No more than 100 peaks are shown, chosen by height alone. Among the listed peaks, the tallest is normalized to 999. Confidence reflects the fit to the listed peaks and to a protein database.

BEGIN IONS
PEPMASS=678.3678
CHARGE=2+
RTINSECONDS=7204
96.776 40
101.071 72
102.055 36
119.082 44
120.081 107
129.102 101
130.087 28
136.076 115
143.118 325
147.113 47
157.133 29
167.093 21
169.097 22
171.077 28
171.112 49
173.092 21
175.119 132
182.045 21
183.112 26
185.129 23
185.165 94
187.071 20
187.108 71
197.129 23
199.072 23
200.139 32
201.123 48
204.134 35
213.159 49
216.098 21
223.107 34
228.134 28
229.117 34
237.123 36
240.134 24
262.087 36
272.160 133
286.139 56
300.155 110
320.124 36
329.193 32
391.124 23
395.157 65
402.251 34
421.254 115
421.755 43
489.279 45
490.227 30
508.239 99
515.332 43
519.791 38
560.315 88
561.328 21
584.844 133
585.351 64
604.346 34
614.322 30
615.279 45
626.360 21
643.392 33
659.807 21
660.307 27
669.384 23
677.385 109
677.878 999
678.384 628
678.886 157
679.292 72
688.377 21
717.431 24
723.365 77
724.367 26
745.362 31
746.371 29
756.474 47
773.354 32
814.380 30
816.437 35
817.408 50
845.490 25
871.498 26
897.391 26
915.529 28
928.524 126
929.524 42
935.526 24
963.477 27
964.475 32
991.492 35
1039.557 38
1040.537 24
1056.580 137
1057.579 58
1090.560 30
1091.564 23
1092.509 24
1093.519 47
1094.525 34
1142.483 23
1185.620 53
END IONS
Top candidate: [+57.0215]-LEQGDLQLQVR
Assignment confidence: 0.85
Modified residues: carbamidomethylation on the N-terminus; Molecular formula: C57H98N18O20; Monoisotopic mass: 1354.7205 Da; Explained intensity: 24%; Backbone bonds with an ion: 9 of 10; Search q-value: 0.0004; Neutral mass: 1354.721 Da; Order not shown by the fragments: Q9-V10
Peak annotations:
143.118,a1
1056.580,y9
272.160,a2
175.119,y1
928.524,y8
300.155,b2
101.071,imm. Q
1057.579,y9 isotope
286.139,internal-GDL
1185.620,y10
171.112,b1
756.474,y6
515.332,y4
929.524,y8 isotope
1039.557,y9-NH3
519.791,y9-H2O^2
102.055,imm. E
402.251,y3
643.392,y5
871.498,y7
626.360,y5-NH3

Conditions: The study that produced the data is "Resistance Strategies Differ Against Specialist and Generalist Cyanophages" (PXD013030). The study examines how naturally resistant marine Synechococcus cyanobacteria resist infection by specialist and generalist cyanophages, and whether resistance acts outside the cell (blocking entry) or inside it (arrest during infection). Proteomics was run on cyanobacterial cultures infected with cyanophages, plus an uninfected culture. The sample: organism: Synechococcus; treatment: cyanophage infection. Proteolysis: trypsin. The fragmentation method was HCD, and the measurements were made on Q Exactive.